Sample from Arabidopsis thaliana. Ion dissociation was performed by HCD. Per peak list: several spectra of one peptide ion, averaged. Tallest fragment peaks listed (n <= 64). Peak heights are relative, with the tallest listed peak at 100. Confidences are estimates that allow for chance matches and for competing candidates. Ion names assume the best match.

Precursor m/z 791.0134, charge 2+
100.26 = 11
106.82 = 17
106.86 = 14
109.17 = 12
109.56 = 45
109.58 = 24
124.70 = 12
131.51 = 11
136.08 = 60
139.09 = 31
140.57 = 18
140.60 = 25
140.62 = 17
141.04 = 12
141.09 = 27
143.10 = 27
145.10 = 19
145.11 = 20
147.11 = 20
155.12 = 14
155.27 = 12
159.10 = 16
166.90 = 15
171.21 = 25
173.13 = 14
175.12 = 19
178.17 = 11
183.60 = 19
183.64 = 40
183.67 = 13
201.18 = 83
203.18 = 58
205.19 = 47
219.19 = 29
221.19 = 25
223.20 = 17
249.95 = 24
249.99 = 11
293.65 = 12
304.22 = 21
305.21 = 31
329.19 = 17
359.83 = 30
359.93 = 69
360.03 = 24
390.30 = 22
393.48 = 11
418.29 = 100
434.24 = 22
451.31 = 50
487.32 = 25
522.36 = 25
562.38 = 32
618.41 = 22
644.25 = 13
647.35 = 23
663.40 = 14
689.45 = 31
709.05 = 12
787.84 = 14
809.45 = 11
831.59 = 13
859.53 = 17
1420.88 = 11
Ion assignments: 305.21 cleaved tag, 390.30 a1, 418.29 b1, 451.31 y1, 487.32 b2-H2O, 522.36 y2, 618.41 b3, 689.45 b4, 859.53 b6
Top hit: (+304.21)-ISLAGLSLAK(+304.21)
Confidence in the match: 99%
Competing matches: none in contention
PTMs: an iTRAQ 8-plex tag on the N-terminus and an iTRAQ 8-plex tag on K10 | Molecular formula: C58[13C]14H129N17[15N]2O19 | Monoisotopic mass: 1580.0123 Da | Bonds covered: 6 of 9 | Species: Arabidopsis thaliana | Order not shown by the fragments: S2-L3, G5-L6, S7-L8